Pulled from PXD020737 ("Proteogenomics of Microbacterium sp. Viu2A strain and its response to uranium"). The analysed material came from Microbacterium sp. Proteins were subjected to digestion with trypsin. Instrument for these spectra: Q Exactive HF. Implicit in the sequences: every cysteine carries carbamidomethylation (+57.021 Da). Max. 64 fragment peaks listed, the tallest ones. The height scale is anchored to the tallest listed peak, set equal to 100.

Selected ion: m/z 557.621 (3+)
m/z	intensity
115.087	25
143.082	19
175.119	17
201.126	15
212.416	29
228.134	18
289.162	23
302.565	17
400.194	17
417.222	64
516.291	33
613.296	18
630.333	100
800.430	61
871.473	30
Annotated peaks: 175.119 = y1, 289.162 = y3, 417.222 = y4, 516.291 = y5, 630.333 = y6, 800.430 = y8, 871.473 = y9, 143.082 = b2, 400.194 = y4-NH3, 115.087 = a2, 228.134 = internal LN
Possible identities: {"AASEDAALAAGLNVQGGR": "90%"}
Mods: none
Calculated mass: 1669.8384 Da
Matched intensity: 84%
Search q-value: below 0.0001
Measured neutral mass: 1669.841 Da